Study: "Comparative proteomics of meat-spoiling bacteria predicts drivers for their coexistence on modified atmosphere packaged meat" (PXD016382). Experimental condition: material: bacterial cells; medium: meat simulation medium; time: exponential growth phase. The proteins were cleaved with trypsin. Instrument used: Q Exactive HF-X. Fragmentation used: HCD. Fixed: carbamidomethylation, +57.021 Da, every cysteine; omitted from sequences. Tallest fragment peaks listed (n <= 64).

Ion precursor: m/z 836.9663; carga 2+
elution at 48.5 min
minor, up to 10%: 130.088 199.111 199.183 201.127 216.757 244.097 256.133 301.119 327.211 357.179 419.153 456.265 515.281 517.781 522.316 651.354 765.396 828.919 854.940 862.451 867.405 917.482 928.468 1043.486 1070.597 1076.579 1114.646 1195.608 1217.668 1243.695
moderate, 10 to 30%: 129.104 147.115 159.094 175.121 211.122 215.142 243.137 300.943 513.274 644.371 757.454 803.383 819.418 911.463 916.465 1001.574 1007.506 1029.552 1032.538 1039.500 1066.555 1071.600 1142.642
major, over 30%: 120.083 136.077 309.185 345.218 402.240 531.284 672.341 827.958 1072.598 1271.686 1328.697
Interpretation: ARVETDMILLEGPTK 99%
Modifications: none
Formula: C72H125N19O24S
Calculated mass: 1671.8866 Da
Share of listed intensity explained: 58%
Source protein: UDP-N-acetylglucosamine 1-carboxyvinyltransferase (murA, A0AAW9K6L0)
Protein positions: 346-360
Species: Carnobacterium maltaromaticum
Observed mass: 1671.918 Da
Stretches of unproven order: A1-E4, T5-D6, P13-T14
Labelled peaks: 129.104 [y1-H2O], 130.088 [y1-NH3], 147.115 [y1], 199.111 [internal PT], 211.122 [b2-NH3], 215.142 [internal LE-CO], 243.137 [internal LE], 256.133 [internal GPT], 327.211 [y3-H2O], 345.218 [y3], 402.240 [y4], 456.265 [b4], 513.274 [y5-H2O], 515.281 [b9^2+], 531.284 [y5], 644.371 [y6], 672.341 [b6], 757.454 [y7], 803.383 [b7], 827.958 [parent-H2O^2+], 916.465 [b8], 1001.574 [y9], 1029.552 [b9], 1114.646 [a10], 1142.642 [b10], 1217.668 [y11], 1243.695 [a11], 1271.686 [b11], 1328.697 [b12]